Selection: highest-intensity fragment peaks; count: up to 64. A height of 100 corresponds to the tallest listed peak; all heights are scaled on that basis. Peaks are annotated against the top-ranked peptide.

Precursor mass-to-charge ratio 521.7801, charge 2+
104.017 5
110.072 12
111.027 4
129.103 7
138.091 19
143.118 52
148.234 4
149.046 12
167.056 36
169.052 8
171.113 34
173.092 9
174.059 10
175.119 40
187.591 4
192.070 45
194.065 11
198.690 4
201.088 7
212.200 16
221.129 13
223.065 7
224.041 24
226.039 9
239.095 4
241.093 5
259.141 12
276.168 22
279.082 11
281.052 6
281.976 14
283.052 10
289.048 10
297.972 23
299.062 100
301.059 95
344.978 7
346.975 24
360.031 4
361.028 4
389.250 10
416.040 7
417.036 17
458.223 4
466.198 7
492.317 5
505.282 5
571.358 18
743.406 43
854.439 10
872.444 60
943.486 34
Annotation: none
Ranking: unassigned
Observed mass: 1041.546 Da

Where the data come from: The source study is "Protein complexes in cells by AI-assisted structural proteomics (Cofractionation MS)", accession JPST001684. Sample organism: Bacillus subtilis subsp. subtilis str. 168. Conditions of this sample: strain: 168. Cleaved with trypsin. Measurements were performed with Q Exactive as the instrument.